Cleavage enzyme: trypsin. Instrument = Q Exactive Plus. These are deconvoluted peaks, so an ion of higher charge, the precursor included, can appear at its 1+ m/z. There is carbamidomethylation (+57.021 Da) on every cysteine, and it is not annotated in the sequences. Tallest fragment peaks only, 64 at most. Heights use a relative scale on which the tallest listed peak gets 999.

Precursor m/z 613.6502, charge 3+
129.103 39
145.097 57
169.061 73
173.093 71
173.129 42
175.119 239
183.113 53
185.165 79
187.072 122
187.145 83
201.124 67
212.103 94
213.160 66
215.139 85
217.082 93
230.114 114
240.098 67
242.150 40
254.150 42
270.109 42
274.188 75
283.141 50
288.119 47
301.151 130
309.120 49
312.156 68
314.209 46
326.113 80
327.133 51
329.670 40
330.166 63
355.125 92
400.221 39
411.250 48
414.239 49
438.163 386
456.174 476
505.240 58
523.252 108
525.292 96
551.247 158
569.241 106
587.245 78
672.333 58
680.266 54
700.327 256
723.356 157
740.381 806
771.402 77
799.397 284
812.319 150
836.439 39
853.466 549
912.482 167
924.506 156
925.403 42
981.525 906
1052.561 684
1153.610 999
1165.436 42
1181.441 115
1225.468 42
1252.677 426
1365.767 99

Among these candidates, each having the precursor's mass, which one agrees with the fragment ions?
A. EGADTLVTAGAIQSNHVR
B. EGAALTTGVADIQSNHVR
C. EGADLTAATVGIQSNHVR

A, which is EGADTLVTAGAIQSNHVR. In terms of matched b and y ions, the counts are 13 for A, 7 for B and 9 for C.

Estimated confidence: almost certain
Matched peaks: TA-CO internal (145.097), b2-H2O (169.061), TA internal (173.093), VT-CO internal (173.129), y1 (175.119), VT-H2O internal (183.113), LV-CO internal (185.165), b2 (187.072), TL-CO internal (187.145), VT internal (201.124), LV internal (213.160), TL internal (215.139), DT internal (217.082), a3 (230.114), b3-H2O (240.098), IQ internal (242.150), ADT-H2O internal (270.109), y2 (274.188), ADT internal (288.119), TAGA internal (301.151), DTL-H2O internal (312.156), TLV internal (314.209), DTL internal (330.166), b4-H2O (355.125), AIQS internal (400.221), y3 (411.250), b5-H2O (456.174), y4 (525.292), y6-NH3 (723.356), y6 (740.381), y7-NH3 (836.439), y7 (853.466), y8 (924.506), y9 (981.525), y10 (1052.561), y11 (1153.610), y12 (1252.677), y13 (1365.767)